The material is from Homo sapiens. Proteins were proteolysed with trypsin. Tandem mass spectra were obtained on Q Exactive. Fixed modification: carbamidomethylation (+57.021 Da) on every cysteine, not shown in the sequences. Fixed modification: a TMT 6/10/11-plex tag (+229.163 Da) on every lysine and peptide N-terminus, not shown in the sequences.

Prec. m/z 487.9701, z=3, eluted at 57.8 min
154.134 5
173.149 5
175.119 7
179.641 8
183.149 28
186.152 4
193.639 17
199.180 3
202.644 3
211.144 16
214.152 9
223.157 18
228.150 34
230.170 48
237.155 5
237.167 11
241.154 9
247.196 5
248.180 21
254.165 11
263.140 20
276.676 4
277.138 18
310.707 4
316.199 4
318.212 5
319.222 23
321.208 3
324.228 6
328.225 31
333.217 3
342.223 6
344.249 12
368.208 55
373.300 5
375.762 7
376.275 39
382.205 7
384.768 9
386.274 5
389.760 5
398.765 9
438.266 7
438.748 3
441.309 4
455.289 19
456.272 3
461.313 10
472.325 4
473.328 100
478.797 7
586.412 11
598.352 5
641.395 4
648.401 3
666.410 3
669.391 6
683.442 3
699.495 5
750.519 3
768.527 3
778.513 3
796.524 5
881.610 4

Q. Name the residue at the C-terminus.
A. Lysine, symbol K.

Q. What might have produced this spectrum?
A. RS[Phospho]PILLPK (confidence 0.99)

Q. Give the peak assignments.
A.
193.639 → b1 2+
228.150 → b2-H3PO4 2+
230.170 → intact tag
237.167 → y2 2+
276.676 → b3-H3PO4 2+
277.138 → b2 2+
324.228 → internal PIL
333.217 → b4-H3PO4 2+
376.275 → y1
382.205 → b4 2+
386.274 → b1
389.760 → b5-H3PO4 2+
438.748 → b5 2+
455.289 → b2-H3PO4
473.328 → y2
586.412 → y3
699.495 → y4
778.513 → b5-H3PO4

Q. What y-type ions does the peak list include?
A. y1, y2, y3 and y4.

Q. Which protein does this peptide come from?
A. Protein bicaudal D homolog 2 (BICD2, Q8TD16), residues 581 to 588.

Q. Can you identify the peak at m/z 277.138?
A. The ion b2 2+ accounts for m/z 277.138: the first 2 residues (RS), charge 2+.

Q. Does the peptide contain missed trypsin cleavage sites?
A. Uncut after R1; total 1.